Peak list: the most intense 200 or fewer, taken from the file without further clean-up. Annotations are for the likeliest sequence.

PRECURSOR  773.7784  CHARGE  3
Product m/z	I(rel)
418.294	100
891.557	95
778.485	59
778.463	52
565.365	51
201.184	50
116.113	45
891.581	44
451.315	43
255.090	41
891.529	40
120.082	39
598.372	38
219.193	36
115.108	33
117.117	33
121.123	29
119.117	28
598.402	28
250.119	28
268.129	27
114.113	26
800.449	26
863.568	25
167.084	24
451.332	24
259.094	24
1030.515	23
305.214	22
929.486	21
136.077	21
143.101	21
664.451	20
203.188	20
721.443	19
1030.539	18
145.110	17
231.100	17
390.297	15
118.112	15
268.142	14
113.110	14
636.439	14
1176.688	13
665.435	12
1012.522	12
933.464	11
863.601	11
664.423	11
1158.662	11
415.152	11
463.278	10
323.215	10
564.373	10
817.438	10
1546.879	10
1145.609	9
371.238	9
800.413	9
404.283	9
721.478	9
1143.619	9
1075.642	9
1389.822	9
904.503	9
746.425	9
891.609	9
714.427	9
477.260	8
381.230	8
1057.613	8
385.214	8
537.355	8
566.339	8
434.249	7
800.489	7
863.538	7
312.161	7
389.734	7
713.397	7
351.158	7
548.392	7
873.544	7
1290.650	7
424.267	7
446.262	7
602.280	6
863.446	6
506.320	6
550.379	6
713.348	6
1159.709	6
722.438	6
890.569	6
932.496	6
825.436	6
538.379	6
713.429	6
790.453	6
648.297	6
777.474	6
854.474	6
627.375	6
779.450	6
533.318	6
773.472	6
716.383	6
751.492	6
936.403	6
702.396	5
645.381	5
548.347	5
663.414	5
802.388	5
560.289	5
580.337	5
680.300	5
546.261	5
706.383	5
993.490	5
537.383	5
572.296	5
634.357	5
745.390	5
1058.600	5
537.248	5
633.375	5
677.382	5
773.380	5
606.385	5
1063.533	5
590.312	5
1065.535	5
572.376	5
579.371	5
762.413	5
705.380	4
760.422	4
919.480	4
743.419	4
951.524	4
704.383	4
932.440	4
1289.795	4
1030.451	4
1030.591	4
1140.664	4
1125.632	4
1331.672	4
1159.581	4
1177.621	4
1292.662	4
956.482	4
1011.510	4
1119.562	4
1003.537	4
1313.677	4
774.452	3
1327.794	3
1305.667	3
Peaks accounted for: y1 +K(itraq8) = 451.315 | y4 +SDF = 800.449 | y5 +E = 929.486 | y6 +T = 1030.539 | y7 +I = 1143.619 | b1 +(itraq8)-I = 418.294 | b2 +F = 565.365 | b3 +V = 664.423 | b4 +G = 721.443 | b5 +G = 778.485 | b6 +L = 891.557 | b8 +PS = 1075.642 | b9 +T = 1176.688 | y6-18 = 1012.522 | y9-18 = 1313.677 | y11-18^2 = 762.413 | b6-18 = 873.544 | b9-18 = 1158.662 | a1 = 390.297 | a3 = 636.439 | a6 = 863.568 | tag ion = 305.214 | reporter ion = 113.110 | reporter ion = 114.113 | reporter ion = 115.108 | reporter ion = 116.113 | reporter ion = 117.117 | reporter ion = 118.112 | reporter ion = 119.117
Hits:
1. (itraq8)-IFVGGLPSTITESDFK(itraq8) (high, 99%)
Modified residues: an iTRAQ 8-plex tag on the N-terminus and an iTRAQ 8-plex tag on K16; Molecular formula: C93[13C]14H171N23[15N]2O31; Precursor error: +6.5 ppm; Share of listed intensity explained: 37%; Backbone bonds with an ion: 12 of 15; Measured neutral mass: 2318.313 Da; Residues the ladder does not order: P7-S8, S13-F15

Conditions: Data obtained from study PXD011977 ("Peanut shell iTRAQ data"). The sample analysed here came from Arachis hypogaea. Experimental condition: run type: fraction series; material: shell; extract: high-pH reversed-phase peptide fraction; itraq channels: mixed treatment conditions. enzyme=trypsin. The mass spectrometer was TripleTOF 5600.